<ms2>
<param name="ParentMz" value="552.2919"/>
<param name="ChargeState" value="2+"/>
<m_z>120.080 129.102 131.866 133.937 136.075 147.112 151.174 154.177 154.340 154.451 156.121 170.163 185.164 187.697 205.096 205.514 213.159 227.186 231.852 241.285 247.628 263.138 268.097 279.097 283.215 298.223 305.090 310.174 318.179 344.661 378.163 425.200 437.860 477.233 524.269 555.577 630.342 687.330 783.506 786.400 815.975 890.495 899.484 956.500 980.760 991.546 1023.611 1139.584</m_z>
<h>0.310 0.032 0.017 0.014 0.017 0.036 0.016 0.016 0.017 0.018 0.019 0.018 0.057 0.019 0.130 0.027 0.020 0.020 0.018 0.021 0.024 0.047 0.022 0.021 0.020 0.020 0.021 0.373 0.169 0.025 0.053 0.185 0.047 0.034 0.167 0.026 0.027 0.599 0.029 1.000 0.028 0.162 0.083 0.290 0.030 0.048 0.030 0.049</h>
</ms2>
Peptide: FGIVYVDYK (80%); else FGLVYVDYK (15%)
Measured neutral mass: 1102.569 Da
Matched peaks under the best match:
120.080  imm(F)
129.102  y(1)-H2O
136.075  imm(Y)
147.112  y(1)
185.164  int. IV-CO
205.096  b(2)
213.159  int. IV
263.138  int. VY
279.097  int. DY
310.174  y(2)
318.179  b(3)
378.163  int. YVD
425.200  y(3)
477.233  int. VYVD
524.269  y(4)
687.330  y(5)
786.400  y(6)
899.484  y(7)
956.500  y(8)

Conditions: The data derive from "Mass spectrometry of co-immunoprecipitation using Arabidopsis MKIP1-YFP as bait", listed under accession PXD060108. In terms of species, the sample is from Arabidopsis thaliana. Sample conditions: strain: Col-0; extract: anti-YFP co-immunoprecipitate. Proteins were subjected to digestion with trypsin. Which instrument? Q Exactive. Charge deconvolution was applied to those fragments whose charge was readable.